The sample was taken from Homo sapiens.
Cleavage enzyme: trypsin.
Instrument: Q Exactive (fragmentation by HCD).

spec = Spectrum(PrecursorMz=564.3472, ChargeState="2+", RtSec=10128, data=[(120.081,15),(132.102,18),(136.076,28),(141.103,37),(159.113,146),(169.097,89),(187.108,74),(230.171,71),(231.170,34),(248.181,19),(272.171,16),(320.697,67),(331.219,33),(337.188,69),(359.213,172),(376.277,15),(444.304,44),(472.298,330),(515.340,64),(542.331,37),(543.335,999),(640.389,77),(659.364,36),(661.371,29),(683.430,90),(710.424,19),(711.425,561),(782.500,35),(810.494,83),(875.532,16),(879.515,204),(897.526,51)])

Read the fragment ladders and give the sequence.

Given a precursor m/z of 564.3472 and a charge of 2+, the neutral mass equals 1126.680 Da.

b series, read from the N-terminus, starting from a proton (1.007):
b1 359.213: +358.206 = E with the terminal +229.16
b2 472.298: +113.085 = L/I
b3 543.335: +71.037 = A
b4 640.389: +97.054 = P
b5 711.425: +71.036 = A
b6 810.494: +99.069 = V
b7 897.526: +87.032 = S
Gap between the last b ion and the whole peptide (MH+, less water): 212.15 = a gap (could be L/I + V, in either order)

Combined: [TMT6plex]-ELAPAVS(212.15 Da). These steps give only the mass of each gap. I and L are not distinguished.

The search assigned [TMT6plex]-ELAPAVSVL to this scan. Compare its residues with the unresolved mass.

Gap 212.15 -> VL (212.152)
Total: 1126.680 Da calculated, 1126.680 Da from the precursor.

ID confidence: 0.99
What each peak is: 543.335 [b3] | 711.425 [b5] | 472.298 [b2] | 879.515 [b7-H2O] | 359.213 [b1] | 159.113 [internal VS-CO] | 683.430 [a5] | 169.097 [internal AP] | 810.494 [b6] | 640.389 [b4] | 187.108 [internal VS] | 230.171 [intact tag] | 515.340 [a3] | 897.526 [b7] | 444.304 [a2] | 141.103 [internal AP-CO] | 782.500 [a6] | 231.170 [y2] | 331.219 [a1] | 132.102 [y1]